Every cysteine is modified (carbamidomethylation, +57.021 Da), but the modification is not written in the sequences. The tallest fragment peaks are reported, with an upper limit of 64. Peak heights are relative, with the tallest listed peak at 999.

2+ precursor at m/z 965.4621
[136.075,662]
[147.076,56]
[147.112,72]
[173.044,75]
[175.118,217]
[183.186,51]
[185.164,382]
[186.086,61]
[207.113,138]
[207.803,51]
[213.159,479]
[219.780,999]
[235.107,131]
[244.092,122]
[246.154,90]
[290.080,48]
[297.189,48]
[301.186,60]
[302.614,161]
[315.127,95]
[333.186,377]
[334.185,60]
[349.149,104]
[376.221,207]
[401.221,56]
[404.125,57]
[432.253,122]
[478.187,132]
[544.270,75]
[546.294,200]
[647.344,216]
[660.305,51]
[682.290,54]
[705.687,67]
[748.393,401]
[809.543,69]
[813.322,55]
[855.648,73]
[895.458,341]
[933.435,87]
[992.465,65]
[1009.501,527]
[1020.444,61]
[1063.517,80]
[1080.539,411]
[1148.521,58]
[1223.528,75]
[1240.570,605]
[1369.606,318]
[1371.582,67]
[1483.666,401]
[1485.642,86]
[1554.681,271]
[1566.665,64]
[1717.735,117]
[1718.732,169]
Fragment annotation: 175.118 y_1 +R, 246.154 y_2 +A, 333.186 y_3 +S, 432.253 y_4 +V, 546.294 y_5 +N, 647.344 y_6 +T, 748.393 y_7 +T, 895.458 y_8 +F, 1009.501 y_9 +N, 1080.539 y_10 +A, 1240.570 y_11 +C, 1369.606 y_12 +E, 1483.666 y_13 +N, 1554.681 y_14 +A, 1717.735 y_15 +Y, 213.159 b_2 +LV, 376.221 b_3 +Y, 992.465 y_9-NH3, 1063.517 y_10-NH3, 1223.528 y_11-NH3, 544.270 b_5-NH3, 185.164 a_2, 186.086 int AN, 207.113 int YA-CO, 235.107 int YA, 244.092 int NE, 290.080 int EC, 315.127 int ANE, 349.149 int YAN, 136.075 imm Y, 1718.732 y_15 isotope
Peptide call: LVYANECANFTTNVSAR
Probability: 99%
Modifications: only the fixed ones
Formula: C82H128N24O28S
Calculated mass: 1928.9051 Da
Intensity explained: 74%
Measured neutral mass: 1928.910 Da
Order taken from the database: L1-V2

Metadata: The peptides result from digestion with trypsin. The spectra come from Q Exactive HF, and fragmentation was by HCD.